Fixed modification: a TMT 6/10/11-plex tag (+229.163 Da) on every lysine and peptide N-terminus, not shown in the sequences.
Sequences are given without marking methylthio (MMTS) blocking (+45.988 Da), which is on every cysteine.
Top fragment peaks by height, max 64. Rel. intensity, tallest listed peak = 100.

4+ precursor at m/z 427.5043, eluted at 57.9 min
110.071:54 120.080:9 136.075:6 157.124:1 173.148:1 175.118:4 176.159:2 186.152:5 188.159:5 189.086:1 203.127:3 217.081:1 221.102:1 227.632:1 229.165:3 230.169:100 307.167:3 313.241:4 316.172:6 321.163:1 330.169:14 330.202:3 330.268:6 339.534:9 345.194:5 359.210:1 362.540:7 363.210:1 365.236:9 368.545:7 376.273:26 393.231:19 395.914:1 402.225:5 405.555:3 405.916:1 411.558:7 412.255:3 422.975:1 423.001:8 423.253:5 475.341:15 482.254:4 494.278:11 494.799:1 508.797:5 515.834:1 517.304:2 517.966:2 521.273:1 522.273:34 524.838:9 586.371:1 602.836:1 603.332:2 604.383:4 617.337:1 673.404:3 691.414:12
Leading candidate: YEHKSEVK
Reliability: very high, 99%
Runners-up: -
Modified residues: only the fixed ones | Molecular formula: C69[13C]12H130N15[15N]3O21 | Mass error: -5.3 ppm | Share of listed intensity explained: 79% | Bond coverage: 7 of 7 | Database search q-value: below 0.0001
Peak labels:
110.071	immonium H
136.075	immonium Y
189.086	SE-CO internal
217.081	SE internal
230.169	intact tag
321.163	b3-H2O(2+)
330.169	b3(2+)
339.534	b4(3+)
365.236	a1
368.545	b5(3+)
376.273	y1
393.231	b1
395.914	y6(3+)
411.558	b6(3+)
423.001	p-H2O(4+)
423.253	p-H2O(4+) M+1
475.341	y2
494.278	a2
508.797	b4(2+)
515.834	y5-H2O(2+)
522.273	b2
524.838	y5(2+)
586.371	y3-H2O
604.383	y3
673.404	y4-H2O
691.414	y4

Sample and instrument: Species in the dataset: Mus musculus and Rattus norvegicus. The proteins underwent trypsin digestion. The peptides were measured on Q Exactive HF.